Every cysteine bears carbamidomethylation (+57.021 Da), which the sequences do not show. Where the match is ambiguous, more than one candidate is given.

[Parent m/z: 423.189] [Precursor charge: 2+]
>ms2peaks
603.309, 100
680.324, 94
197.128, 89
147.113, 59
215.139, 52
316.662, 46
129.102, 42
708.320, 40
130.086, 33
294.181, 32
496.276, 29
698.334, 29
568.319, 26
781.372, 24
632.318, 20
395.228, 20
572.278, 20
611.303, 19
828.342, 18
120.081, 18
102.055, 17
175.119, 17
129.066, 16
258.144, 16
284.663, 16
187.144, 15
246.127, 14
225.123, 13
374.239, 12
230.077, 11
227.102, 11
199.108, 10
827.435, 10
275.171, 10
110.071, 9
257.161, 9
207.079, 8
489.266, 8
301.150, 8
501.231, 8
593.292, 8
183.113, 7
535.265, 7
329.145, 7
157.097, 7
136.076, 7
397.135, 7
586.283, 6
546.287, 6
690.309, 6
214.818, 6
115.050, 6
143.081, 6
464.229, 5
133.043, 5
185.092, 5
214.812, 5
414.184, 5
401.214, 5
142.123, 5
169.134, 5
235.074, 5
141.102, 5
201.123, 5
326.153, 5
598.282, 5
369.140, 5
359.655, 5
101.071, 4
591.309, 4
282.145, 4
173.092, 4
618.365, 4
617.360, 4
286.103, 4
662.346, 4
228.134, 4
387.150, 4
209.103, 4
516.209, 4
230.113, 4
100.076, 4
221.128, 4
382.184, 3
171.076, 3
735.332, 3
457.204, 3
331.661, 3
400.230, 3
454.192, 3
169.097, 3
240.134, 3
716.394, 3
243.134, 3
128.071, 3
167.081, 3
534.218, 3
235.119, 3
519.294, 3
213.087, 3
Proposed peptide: M[+15.9949]SDTTFK
Confidence: secure
Also possible: none close
Modifications: oxidation on M1
Elemental formula: C35H56N8O14S
Monoisotopic mass: 844.3637 Da
Intensity explained: 31%
Backbone bonds with an ion: 6 of 6
Neutral mass: 844.363 Da
Marked peaks:
y1 +K 147.113
y2 +F 294.181
y3 +T 395.228
y4 +T 496.276
y5 +D 611.303
y6 +S 698.334
b2 +M[+15.9949]S 235.074
y1-H2O 129.102
y1-NH3 130.086
y5-H2O 593.292
y6-H2O 680.324
b2-CH4SO 171.076
b3-CH4SO 286.103
b4-CH4SO 387.150
a2 207.079
p-H2O^2 414.184
imm F 120.081

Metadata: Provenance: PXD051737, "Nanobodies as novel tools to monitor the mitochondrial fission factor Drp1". Organism of origin: Homo sapiens. The protease used was trypsin. The instrument used was Q Exactive HF. Processing: isotope clusters collapsed and converted to charge 1; other peaks left as measured.